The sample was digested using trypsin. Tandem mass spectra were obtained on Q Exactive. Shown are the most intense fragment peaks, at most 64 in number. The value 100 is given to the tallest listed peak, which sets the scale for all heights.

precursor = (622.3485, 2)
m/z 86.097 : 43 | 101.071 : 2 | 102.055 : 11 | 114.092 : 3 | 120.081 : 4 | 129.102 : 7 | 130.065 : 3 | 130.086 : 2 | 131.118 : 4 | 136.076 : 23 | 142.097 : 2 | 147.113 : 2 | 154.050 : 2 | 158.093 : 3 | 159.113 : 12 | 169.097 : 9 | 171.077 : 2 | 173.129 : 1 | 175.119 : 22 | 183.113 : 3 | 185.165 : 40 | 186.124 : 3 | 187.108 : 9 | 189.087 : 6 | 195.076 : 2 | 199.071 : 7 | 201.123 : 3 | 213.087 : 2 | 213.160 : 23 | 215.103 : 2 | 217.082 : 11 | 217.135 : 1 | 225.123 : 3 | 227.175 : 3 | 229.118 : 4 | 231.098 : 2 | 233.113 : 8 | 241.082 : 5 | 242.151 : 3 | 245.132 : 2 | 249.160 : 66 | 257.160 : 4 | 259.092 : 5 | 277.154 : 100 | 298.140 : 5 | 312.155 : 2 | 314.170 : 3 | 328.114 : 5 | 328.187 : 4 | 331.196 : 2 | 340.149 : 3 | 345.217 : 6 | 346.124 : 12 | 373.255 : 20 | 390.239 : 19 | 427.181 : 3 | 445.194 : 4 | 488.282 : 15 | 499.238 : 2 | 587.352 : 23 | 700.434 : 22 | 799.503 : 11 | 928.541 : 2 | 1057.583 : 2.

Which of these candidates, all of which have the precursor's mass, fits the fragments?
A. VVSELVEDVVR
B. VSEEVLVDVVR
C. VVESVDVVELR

Best fit: B
Tally of matched b and y ions: 3 for A, 10 for B and 2 for C.

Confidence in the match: very high, 99%
Assignments: imm(L/I) = 86.10, y5 = 587.35, y1 = 175.12, y6 = 700.43, y3 = 373.26, y4 = 488.28, int(SEE) = 346.12, a2 = 159.11, imm(E) = 102.06, y7 = 799.50, b2 = 187.11, b2-H2O = 169.10, b3-H2O = 298.14, int(SEE-H2O) = 328.11, int(LVD) = 328.19, y2-NH3 = 257.16, b4 = 445.19, b4-H2O = 427.18, y1-NH3 = 158.09, int(VDV) = 314.17, y8 = 928.54, y9 = 1057.58